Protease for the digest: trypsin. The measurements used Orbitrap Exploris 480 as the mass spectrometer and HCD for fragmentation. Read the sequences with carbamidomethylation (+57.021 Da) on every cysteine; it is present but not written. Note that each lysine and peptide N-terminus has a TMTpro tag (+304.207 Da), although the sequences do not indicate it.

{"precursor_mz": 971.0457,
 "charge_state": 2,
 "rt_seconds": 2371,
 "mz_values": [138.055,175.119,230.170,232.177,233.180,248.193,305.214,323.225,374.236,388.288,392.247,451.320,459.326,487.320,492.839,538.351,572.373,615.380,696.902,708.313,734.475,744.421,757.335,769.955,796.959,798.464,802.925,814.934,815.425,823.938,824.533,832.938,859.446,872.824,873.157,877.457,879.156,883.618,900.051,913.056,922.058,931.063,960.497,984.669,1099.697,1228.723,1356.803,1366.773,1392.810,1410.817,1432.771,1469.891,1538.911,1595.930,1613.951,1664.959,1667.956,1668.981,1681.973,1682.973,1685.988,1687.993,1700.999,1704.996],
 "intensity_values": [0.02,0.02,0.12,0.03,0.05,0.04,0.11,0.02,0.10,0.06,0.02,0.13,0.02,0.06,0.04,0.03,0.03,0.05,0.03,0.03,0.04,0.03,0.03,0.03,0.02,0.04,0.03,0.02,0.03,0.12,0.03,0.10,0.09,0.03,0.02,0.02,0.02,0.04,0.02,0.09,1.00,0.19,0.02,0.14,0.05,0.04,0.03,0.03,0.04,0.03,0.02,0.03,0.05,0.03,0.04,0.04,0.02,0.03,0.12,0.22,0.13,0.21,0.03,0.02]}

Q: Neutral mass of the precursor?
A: Applying (m/z − 1.00728) × 2 yields 1940.077 Da.

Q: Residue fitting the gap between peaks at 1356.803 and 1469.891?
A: The observed gap, 113.088, agrees with the residue mass of leucine or isoleucine (L/I), 113.084.

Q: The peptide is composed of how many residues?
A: A total of 8 residues.

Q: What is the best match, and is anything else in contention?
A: S[Phospho]IQEDTKK
Reliability: near certain

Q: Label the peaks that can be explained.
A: 305.214: intact tag | 451.320: y1 | 487.320: b2-H3PO4 | 615.380: b3-H3PO4 | 696.902: b7-H3PO4^2 | 744.421: b4-H3PO4 | 859.446: b5-H3PO4 | 883.618: y2 | 922.058: parent-H3PO4^2 | 960.497: b6-H3PO4 | 984.669: y3 | 1099.697: y4 | 1228.723: y5 | 1356.803: y6 | 1392.810: b7-H3PO4 | 1469.891: y7